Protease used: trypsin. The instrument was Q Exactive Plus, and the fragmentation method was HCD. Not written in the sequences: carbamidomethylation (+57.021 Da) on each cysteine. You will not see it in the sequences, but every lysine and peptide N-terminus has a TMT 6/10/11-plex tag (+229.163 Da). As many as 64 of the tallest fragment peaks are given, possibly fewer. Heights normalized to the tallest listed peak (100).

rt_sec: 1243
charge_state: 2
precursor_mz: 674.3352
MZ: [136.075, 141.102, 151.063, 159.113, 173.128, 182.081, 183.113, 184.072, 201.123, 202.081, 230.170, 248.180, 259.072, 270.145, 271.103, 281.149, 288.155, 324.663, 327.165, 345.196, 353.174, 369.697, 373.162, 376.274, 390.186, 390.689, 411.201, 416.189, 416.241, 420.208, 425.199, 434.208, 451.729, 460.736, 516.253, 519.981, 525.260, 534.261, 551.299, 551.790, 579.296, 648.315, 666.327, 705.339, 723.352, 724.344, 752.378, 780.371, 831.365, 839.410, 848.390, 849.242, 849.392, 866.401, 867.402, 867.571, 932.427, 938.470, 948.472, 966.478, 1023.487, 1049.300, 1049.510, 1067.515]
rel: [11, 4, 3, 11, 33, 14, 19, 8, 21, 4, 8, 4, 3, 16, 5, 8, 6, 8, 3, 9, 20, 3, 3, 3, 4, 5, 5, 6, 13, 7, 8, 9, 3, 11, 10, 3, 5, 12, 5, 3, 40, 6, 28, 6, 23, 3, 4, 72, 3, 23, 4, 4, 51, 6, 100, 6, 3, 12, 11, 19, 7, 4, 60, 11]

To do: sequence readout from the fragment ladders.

Precursor neutral mass is 1346.656 Da (m/z 674.3352, charge state 2+).

y series, read from the C-terminus, beginning at water plus a proton (19.018):
y1 182.081: +163.063 = Y
y2 281.149: +99.068 = V
y? 932.427: +651.278 = a stretch of undetermined residues
End of the y ladder to MH+: 415.24 = a gap that could be W, or A + D, or E + G, after taking off the terminal +229.16

b fragments, read from the N-terminus, starting with one proton (1.007):
b1 345.196: +344.189 = D with the terminal +229.16
b3 579.296: +234.100 = a gap that could be A + Y, or F + S, or H + P
b4 666.327: +87.031 = S
b5 723.352: +57.025 = G
b6 780.371: +57.019 = G
b7 867.402: +87.031 = S
b8 966.478: +99.076 = V
b9 1067.515: +101.037 = T
Last b -> MH+ - H2O (whole peptide): 262.14 = a gap that could be V + Y

Joining the ladders at b 345.196 and y 932.427: 71.05 = A
Joining the ladders at b 579.296 and y 932.427: 163.05 = Y

DAYSGGSVTVY, calculated mass 1346.656 Da, is the peptide that was matched.

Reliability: 99%
Ion assignments:
136.075	immonium Y
173.128	VT-CO internal
182.081	y1
183.113	VT-H2O internal
184.072	SGG-H2O internal
201.123	VT internal
202.081	SGG internal
230.170	intact tag
270.145	SVT-H2O internal
281.149	y2
288.155	SVT internal
345.196	b1
551.299	a3
579.296	b3
648.315	b4-H2O
666.327	b4
705.339	b5-H2O
723.352	b5
752.378	a6
780.371	b6
839.410	a7
849.392	b7-H2O
867.402	b7
932.427	y9
938.470	a8
966.478	b8
1049.510	b9-H2O
1067.515	b9